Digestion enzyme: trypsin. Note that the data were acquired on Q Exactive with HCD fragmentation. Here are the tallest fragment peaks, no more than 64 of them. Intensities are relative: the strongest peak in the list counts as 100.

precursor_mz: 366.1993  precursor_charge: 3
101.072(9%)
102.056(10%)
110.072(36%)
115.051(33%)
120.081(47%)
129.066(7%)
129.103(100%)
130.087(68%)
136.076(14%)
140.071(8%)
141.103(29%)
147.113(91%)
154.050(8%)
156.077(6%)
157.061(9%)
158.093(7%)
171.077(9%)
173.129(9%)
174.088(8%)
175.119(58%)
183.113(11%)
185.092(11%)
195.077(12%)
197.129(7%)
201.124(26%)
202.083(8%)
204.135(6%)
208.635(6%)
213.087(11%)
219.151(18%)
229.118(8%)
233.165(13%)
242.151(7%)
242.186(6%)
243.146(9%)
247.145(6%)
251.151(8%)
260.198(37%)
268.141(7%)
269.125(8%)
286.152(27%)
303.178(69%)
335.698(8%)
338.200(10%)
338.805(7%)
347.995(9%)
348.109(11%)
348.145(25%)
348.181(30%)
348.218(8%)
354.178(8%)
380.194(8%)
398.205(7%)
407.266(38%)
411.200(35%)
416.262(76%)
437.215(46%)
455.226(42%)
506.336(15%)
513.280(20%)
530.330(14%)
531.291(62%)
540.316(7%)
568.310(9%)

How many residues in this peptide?
8 residues in total.

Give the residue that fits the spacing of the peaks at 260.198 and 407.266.
The two peaks differ by 147.068; this matches phenylalanine (F), residue mass 147.068.

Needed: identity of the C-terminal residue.
Lysine, K.

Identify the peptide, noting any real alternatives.
1. NSM(ox)K(gg)VFLK [confident, 99%]

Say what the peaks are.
{"147.113": "y1", "260.198": "y2", "407.266": "y3", "204.135": "y3++", "506.336": "y4", "202.083": "b2", "129.103": "y1-H2O", "130.087": "y1-NH3", "242.186": "y2-H2O", "174.088": "a2", "120.081": "immonium F"}

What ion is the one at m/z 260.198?
m/z 260.198 is labelled y2, which refers to the last 2 residues (LK), charge 1+.

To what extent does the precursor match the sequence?
Using the theoretical m/z of 366.1988, one obtains an error of +1.3 ppm.

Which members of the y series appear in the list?
y1, y2, y3 and y4.

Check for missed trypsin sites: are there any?
No missed sites.